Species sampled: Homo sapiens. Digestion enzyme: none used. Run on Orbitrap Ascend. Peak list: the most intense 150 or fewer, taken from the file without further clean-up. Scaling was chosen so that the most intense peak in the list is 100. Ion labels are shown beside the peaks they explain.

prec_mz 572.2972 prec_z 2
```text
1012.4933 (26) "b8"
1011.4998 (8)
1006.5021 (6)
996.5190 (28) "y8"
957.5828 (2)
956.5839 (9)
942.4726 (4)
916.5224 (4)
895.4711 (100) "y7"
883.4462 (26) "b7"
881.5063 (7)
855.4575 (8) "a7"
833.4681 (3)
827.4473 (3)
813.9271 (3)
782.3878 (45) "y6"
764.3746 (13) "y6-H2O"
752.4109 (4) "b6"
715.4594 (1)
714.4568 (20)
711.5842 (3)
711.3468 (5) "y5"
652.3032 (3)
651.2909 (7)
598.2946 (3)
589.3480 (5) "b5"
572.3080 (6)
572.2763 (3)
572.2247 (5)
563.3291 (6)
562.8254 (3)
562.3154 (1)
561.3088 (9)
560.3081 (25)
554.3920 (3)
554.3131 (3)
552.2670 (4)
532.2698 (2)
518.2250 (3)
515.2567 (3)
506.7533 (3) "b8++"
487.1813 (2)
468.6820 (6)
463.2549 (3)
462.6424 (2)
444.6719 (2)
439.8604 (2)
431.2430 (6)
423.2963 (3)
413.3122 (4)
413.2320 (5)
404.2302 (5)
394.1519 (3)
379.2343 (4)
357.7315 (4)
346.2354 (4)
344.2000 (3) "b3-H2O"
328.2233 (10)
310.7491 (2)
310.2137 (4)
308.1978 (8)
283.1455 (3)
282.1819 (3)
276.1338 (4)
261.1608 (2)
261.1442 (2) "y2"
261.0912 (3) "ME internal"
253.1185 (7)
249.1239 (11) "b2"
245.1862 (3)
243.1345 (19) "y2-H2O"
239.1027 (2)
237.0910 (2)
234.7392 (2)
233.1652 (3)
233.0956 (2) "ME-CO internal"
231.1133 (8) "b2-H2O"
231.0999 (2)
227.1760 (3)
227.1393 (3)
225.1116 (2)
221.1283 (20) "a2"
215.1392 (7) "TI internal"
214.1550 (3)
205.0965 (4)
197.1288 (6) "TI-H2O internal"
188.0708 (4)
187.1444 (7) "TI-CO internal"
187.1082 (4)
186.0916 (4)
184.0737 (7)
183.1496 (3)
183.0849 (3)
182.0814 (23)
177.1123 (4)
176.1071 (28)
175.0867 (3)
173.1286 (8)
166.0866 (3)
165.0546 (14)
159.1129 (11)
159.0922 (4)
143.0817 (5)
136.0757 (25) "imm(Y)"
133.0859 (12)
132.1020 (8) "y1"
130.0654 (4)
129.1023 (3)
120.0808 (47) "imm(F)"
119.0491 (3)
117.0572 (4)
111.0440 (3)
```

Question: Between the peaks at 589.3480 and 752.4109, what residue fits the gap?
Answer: The distance between the peaks is 163.0629, which fits the residue mass of tyrosine (Y), 163.0633.

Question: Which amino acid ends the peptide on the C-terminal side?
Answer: Residue: leucine or isoleucine (L/I).

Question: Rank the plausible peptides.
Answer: FTIARYMEL
Probability: 99%
Other contenders: none